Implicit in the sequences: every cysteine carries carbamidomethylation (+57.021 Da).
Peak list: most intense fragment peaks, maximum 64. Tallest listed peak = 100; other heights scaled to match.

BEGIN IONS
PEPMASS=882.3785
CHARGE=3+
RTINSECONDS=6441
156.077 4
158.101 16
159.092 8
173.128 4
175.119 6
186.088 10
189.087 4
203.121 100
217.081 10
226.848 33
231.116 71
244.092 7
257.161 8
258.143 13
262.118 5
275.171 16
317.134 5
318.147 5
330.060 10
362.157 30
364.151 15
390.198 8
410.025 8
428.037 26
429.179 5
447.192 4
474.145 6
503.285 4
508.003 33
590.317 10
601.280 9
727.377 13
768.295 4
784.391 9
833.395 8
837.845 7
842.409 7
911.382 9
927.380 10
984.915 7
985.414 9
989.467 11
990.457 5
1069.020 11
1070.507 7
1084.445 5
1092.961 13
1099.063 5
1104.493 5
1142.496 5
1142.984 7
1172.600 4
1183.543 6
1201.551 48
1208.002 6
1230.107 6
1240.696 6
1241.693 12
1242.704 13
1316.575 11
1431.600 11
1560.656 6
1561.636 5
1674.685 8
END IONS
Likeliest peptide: MVMVSEFFNEDDPDFDHSLDQK
Est. probability: 0.99
Mods: none; Formula: C115H165N27O41S2; Theoretical neutral mass: 2644.1098 Da; Error: +1.5 ppm; Explained intensity: 65%; Backbone bonds with an ion: 18 of 21; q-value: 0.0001; Protein: Spermidine/putrescine import ATP-binding protein PotA (potA, P69876); Protein positions: 338-359; Residues the ladder does not order: M1-V2, S5-E6, Q21-K22
Fragment assignments:
ion	m/z
internal SE-CO	189.087
a_2+	203.121
internal SE	217.081
b_2+	231.116
internal NE	244.092
y_2-H2O+	257.161
y_2-NH3+	258.143
internal FN	262.118
y_2+	275.171
internal MVS	318.147
b_3+	362.157
internal SEF	364.151
y_3+	390.198
internal MVSE	447.192
internal NEDD	474.145
y_4+	503.285
y_5+	590.317
y_10++	601.280
y_6+	727.377
y_14++	837.845
y_7+	842.409
y_15++	911.382
y_16++	984.915
y_16++ 13C	985.414
y_8+	989.467
y_18-NH3++	1084.445
y_18++	1092.961
y_9+	1104.493
y_19++	1142.496
y_10-H2O+	1183.543
y_10+	1201.551
y_20++	1208.002
y_11+	1316.575
y_12+	1431.600
y_13+	1560.656
y_14+	1674.685

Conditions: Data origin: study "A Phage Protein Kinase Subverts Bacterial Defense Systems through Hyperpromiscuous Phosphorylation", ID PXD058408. Source species: Escherichia coli. Sample details: material: cells. Proteins were digested with trypsin. Fragmented by HCD.